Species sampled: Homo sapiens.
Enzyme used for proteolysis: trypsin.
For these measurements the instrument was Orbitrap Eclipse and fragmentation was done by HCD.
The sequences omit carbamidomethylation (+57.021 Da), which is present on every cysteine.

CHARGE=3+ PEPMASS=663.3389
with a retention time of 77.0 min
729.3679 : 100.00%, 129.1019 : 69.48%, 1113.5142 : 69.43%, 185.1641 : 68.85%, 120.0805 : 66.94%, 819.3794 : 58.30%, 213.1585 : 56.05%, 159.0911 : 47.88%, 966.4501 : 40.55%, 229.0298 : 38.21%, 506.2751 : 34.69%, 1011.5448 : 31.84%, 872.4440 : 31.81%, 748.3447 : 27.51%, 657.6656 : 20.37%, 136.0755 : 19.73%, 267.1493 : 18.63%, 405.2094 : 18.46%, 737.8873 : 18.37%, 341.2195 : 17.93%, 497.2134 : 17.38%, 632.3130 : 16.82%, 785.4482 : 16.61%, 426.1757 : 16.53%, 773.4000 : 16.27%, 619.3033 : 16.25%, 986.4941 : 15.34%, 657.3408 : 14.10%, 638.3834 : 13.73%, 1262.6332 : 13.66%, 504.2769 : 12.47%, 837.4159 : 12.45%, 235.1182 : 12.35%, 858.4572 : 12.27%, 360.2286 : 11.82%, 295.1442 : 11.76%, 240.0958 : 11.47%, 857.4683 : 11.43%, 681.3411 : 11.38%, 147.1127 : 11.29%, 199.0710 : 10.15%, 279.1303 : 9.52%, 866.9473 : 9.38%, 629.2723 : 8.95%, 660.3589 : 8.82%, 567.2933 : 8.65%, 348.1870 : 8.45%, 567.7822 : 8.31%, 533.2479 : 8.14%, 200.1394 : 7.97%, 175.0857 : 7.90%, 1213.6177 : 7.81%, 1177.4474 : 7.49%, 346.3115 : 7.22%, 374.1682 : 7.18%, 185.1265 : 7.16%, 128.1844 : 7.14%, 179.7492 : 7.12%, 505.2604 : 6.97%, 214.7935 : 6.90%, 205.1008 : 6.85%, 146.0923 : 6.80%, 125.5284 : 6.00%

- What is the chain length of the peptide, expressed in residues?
  Residues: 16.

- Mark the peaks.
  y4 533.2479; y5 +V 632.3130; y6 +P 729.3679; y7 +K 857.4683; y8 +E 986.4941; y9^2+ +F 567.2933; y10 +E 1262.6332; y11^2+ +V 681.3411; y12^2+ +L 737.8873; y13^2+ +A 773.4000; b2-NH3 240.0958; b3-NH3 426.1757; b4-NH3 497.2134; b7-H2O 837.4159; b9-H2O 1113.5142; prec-H2O^3+ 657.3408; prec-NH3^3+ 657.6656; imm F 120.0805; imm W 159.0911

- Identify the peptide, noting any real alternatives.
  QQWALVEFEKPVTCPR
How sure: very high
Probably co-isolated: LVFFAEDVGSNK [z=2] - y1 147.1127; b2 213.1585; y3 348.1870; b3 360.2286; y4 405.2094; y5 504.2769; y6 619.3033; y7 748.3447; y8 819.3794; y9 966.4501